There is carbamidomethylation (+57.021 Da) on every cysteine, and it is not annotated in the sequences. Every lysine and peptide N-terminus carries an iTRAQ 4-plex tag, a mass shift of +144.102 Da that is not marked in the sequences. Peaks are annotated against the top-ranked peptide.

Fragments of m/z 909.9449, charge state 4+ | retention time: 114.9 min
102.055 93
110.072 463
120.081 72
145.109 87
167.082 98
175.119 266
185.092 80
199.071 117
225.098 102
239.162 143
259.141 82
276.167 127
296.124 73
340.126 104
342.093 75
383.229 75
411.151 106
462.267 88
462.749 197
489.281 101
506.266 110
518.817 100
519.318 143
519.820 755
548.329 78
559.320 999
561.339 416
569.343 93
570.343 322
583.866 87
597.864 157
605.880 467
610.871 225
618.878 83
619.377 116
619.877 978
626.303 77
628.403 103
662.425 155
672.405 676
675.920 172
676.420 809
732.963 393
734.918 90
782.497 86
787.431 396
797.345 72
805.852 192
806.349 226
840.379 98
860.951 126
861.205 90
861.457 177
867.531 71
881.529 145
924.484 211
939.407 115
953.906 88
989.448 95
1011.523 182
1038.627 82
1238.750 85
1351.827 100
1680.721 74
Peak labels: 102.055 imm(E), 110.072 imm(H), 120.081 imm(F), 145.109 whole tag, 167.082 int PS-H2O, 175.119 y1, 185.092 int PS, 225.098 int SH, 259.141 y2-NH3, 276.167 y2, 340.126 int SHD, 462.267 y4, 462.749 y8^2+, 489.281 int KDT, 506.266 y9^2+, 519.820 b5^2+, 559.320 y5, 561.339 b6-H2O^2+, 570.343 b6^2+, 610.871 b7-H2O^2+, 619.877 b7^2+, 626.303 y11-H2O^2+, 672.405 y6, 676.420 b8^2+, 732.963 b9^2+, 782.497 b10^2+, 787.431 y7, 840.379 y15-H3PO4^2+, 881.529 b12-H3PO4^2+, 924.484 y8, 1011.523 y9, 1038.627 b5, 1238.750 b7, 1351.827 b8
Match: KFSKDTVIIVS[Phospho]EPS[Phospho]EDEESHDLPSVTR (0.95)
Modifications: phosphorylation on S11 and phosphorylation on S14 | Elemental formula: C143[13C]9H248N37[15N]3O58P2 | Calculated monoisotopic mass: 3635.7374 Da | Mass error: +3.6 ppm | Backbone bonds with an ion: 14 of 26 | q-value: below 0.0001

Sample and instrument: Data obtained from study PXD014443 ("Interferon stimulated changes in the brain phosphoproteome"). The sample material stems from Mus musculus. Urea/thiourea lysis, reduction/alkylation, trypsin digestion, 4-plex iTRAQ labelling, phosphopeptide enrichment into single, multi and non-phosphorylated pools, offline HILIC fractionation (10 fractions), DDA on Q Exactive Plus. Recorded for this sample: material: primary astrocytes; extract: singly phosphorylated peptides; fraction: 2. Digestion of the proteins employed trypsin.